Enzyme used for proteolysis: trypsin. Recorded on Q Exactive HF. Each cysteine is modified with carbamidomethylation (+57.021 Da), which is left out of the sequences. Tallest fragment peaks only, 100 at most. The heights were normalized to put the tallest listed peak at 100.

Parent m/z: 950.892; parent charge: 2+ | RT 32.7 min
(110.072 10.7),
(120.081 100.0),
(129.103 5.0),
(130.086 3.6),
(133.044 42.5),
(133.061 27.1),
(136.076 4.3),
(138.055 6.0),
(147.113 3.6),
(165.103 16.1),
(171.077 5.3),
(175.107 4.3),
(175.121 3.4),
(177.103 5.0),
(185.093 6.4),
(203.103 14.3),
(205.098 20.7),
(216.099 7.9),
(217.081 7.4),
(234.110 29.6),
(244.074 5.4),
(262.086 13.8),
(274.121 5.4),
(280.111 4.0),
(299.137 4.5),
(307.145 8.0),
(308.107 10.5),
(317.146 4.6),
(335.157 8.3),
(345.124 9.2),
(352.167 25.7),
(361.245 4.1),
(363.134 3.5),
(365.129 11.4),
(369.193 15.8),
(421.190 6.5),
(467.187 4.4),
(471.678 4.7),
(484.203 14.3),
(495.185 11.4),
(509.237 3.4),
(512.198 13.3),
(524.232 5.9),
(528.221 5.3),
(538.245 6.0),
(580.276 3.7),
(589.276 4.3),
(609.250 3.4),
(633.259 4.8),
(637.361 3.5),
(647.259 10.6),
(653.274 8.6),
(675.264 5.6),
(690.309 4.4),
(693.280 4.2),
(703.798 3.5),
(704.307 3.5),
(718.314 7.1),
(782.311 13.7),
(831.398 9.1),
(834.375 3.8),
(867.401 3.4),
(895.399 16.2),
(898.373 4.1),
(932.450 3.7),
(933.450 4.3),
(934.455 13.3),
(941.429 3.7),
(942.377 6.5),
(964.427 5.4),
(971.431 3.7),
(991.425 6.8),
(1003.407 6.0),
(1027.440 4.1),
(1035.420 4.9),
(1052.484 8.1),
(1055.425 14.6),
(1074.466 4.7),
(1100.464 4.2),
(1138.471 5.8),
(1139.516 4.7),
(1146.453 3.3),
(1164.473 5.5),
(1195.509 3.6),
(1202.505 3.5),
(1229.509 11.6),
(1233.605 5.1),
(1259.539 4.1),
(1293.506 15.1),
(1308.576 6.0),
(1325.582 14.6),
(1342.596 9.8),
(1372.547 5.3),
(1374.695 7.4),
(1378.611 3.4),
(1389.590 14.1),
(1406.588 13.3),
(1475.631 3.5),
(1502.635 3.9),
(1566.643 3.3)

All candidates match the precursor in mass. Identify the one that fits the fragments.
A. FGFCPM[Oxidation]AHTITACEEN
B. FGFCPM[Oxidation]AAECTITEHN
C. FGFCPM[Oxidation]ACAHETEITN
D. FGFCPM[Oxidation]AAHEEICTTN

Which one? D, FGFCPM[Oxidation]AAHEEICTTN. In terms of matched b and y ions, the counts are 7 for A, 10 for B, 8 for C and 19 for D.

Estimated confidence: 90%
Not ruled out: FGFCP[Oxidation]MAAHEEICTTN, probability 10%
Fragment matches for the leading candidate: 110.072 H immonium, 120.081 F immonium, 133.044 C(cam) immonium, 133.061 y1, 175.107 internal-TT-CO, 177.103 a2, 185.093 internal-TT-H2O, 203.103 internal-TT, 205.098 b2, 216.099 y2-H2O, 217.081 y2-NH3, 234.110 y2, 244.074 internal-CT-H2O, 262.086 internal-CT, 274.121 internal-IC, 280.111 internal-FC-CO, 308.107 internal-FC, 317.146 y3-H2O, 335.157 y3, 345.124 internal-CTT-H2O, 352.167 b3, 363.134 internal-CTT, 365.129 internal-GFC, 467.187 internal-AHEE, 484.203 a4, 495.185 y4, 509.237 internal-HEEI, 512.198 b4, 524.232 internal-PM[Oxidation]AAH, 609.250 b5, 647.259 b11++, 653.274 internal-PM[Oxidation]AAHE, 703.798 b12++, 898.373 b8, 942.377 prec-NH3++, 1003.407 y8, 1035.420 b9, 1074.466 y9, 1100.464 b10-CH4SO, 1146.453 b10-H2O, 1164.473 b10, 1229.509 b11-CH4SO, 1293.506 b11, 1325.582 y12-CH4SO, 1342.596 b12-CH4SO, 1372.547 y12-NH3, 1389.590 y12, 1406.588 b12, 1502.635 b13-CH4SO, 1566.643 b13